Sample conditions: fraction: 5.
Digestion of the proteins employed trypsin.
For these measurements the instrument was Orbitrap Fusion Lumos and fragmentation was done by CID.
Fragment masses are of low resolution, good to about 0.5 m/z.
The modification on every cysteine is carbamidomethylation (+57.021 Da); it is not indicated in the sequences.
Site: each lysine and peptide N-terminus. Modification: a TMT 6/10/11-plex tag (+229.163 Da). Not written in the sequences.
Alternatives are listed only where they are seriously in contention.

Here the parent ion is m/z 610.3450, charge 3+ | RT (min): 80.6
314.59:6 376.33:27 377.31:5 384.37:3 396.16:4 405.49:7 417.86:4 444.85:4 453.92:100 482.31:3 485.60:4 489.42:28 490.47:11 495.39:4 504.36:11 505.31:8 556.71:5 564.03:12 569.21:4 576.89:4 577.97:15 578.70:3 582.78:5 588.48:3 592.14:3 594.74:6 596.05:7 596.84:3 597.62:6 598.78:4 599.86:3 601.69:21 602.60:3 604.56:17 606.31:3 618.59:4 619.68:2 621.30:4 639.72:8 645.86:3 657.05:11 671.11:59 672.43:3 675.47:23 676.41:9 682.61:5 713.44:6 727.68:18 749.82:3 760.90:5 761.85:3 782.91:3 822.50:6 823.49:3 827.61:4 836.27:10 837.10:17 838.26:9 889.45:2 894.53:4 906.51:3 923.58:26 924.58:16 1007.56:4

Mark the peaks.
376.33 (y_1 +K), 489.42 (y_2 +L), 618.59 (y_3 +E), 675.47 (y_4 +G), 822.50 (y_5 +F), 923.58 (y_6 +T), 601.69 (y_8 2+ +YD), 906.51 (b_5), 453.92 (b_5 2+), 1007.56 (b_6 +T), 504.36 (b_6 2+), 577.97 (b_7 2+ +F), 671.11 (b_9 2+ +GE), 727.68 (b_10 2+ +L), 657.05 (y_9-H2O 2+), 604.56 (p-H2O 3+), 377.31 (y_1 iso1), 490.47 (y_2 iso1), 676.41 (y_4 iso1), 823.49 (y_5 iso1), 924.58 (y_6 iso1)

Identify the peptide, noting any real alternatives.
RIEYDTFGELK
Posterior probability: 99%

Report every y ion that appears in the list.
y1, y2, y3, y4, y5, y6 and y8.

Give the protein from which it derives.
Fumarate hydratase, mitochondrial (FH, P07954), residues 51 to 61.

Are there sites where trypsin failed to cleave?
The count is 1, after R1.

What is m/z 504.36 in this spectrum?
The ion b_6 2+ gives the peak at m/z 504.36; it corresponds to the first 6 residues (RIEYDT), charge 2+.